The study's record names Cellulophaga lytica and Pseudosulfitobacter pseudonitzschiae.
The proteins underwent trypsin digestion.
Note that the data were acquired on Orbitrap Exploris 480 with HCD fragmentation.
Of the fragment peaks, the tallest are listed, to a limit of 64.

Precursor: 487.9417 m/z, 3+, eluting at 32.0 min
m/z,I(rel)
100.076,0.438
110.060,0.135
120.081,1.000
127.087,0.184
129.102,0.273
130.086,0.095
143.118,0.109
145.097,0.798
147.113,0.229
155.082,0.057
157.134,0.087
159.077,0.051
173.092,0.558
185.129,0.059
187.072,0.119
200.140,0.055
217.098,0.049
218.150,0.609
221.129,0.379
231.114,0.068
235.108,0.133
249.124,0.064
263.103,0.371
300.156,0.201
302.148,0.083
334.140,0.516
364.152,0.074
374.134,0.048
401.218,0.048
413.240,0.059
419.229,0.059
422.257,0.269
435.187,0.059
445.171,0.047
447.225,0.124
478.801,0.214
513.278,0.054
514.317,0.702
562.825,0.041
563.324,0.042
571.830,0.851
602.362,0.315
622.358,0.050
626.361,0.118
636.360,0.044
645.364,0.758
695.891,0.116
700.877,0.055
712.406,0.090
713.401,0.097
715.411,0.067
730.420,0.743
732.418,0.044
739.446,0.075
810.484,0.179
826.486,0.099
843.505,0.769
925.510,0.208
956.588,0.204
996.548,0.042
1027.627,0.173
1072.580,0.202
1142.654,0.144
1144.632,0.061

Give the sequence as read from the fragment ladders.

At charge 3+, a precursor m/z of 487.9417 gives a neutral mass of 1460.803 Da.

The y ladder begins at 19.018 (water plus a proton) and is read from the C-terminus:
y1 147.113: +128.095 = K
y2 218.150: +71.037 = A
y? 602.362: +384.212 = an open gap
y? 730.420: +128.058 = Q
y? 843.505: +113.085 = L/I
y? 956.588: +113.083 = L/I
y? 1027.627: +71.039 = A
y? 1142.654: +115.027 = D
From: last y ion; to: whole peptide (MH+); difference: 319.16 = a gap that fits R + Y (order open)

b ladder from the N-terminus, baseline proton = 1.007:
b2 173.092: +172.085 = a gap that fits A + T (order open)
b4 435.187: +262.095 = a gap that fits D + F, or M + M (order open)

b 173.092 plus y 1142.654 differs from the neutral mass plus two protons by 147.07 = F

From these steps alone: (172.085 Da)FDALLQ(384.212 Da)AK. L = Leu or Ile.

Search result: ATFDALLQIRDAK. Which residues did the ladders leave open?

- AT: calculated 172.085, observed 172.085
- IRD: calculated 384.212, observed 384.212
Total: 1460.799 Da calculated, 1460.803 Da from the precursor.

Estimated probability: 99%
Assignments: immonium F (120.081) | y10^2 (571.830) | a2 (145.097) | y7 (843.505) | y11^2 (645.364) | y6 (730.420) | y9^2 (514.317) | y2 (218.150) | b2 (173.092) | FDA internal (334.140) | TF-CO internal (221.129) | FD internal (263.103) | y5 (602.362) | y1-H2O (129.102) | y7^2 (422.257) | y1 (147.113) | y8^2 (478.801) | y8 (956.588) | DAL internal (300.156) | y9 (1027.627) | y10 (1142.654) | FD-CO internal (235.108) | FDAL internal (447.225) | DA internal (187.072) | y12^2 (695.891) | y7-NH3 (826.486) | y6-NH3 (713.401) | y1-NH3 (130.086) | y6-H2O (712.406) | AL-CO internal (157.134) | b3-H2O (302.148) | TFD internal (364.152) | TF-H2O internal (231.114) | TF internal (249.124) | DALL internal (413.240) | b4 (435.187) | AL internal (185.129) | b2-H2O (155.082) | y2-H2O (200.140) | QIRD internal (513.278) | DA-CO internal (159.077) | y11-H2O^2 (636.360) | y10-H2O^2 13C (563.324) | y10-H2O^2 (562.825)